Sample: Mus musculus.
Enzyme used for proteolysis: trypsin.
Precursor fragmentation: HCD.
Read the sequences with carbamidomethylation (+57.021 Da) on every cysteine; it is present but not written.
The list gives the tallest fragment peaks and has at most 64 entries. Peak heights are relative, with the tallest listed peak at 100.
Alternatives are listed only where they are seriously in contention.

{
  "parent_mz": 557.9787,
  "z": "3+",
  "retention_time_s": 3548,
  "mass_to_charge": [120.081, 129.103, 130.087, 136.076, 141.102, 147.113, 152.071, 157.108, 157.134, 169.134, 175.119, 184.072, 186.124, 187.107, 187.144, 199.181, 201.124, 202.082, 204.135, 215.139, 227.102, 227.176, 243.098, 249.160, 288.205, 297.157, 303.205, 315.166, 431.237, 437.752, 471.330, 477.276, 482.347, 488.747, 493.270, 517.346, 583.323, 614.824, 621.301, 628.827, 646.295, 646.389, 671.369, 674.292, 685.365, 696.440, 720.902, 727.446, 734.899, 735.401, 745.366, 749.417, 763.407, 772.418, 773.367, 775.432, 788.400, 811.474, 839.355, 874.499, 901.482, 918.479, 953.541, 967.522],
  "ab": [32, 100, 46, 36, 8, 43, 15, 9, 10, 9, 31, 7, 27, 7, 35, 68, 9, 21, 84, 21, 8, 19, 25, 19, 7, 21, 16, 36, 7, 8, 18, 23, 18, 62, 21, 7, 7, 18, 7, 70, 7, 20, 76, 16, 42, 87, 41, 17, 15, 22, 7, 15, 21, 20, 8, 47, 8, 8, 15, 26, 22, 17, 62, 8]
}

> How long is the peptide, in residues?
Residues: 14.

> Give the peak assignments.
129.103 (y1-18), 696.440 (b6), 204.135 (y2), 628.827 (b10^2), 488.747 (y8^2), 130.087 (y1-17), 147.113 (y1), 685.365 (b11^2), 186.124 (y2-18), 735.401 (b12^2+i), 763.407 (b13^2), 482.347 (b4), 303.205 (y3), 749.417 (y13-18^2), 734.899 (b12^2), 811.474 (b7), 187.107 (y2-17), 431.237 (y7^2)

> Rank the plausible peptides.
1. RIVLVDDRECLVGK [99%]

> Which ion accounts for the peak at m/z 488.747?
m/z 488.747 is identified as y8^2, representing the last 8 residues (DRECLVGK), charge 2+.

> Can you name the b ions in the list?
b4, b6, b7, b10, b11, b12 and b13.

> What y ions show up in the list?
y1, y2, y3, y7 and y8.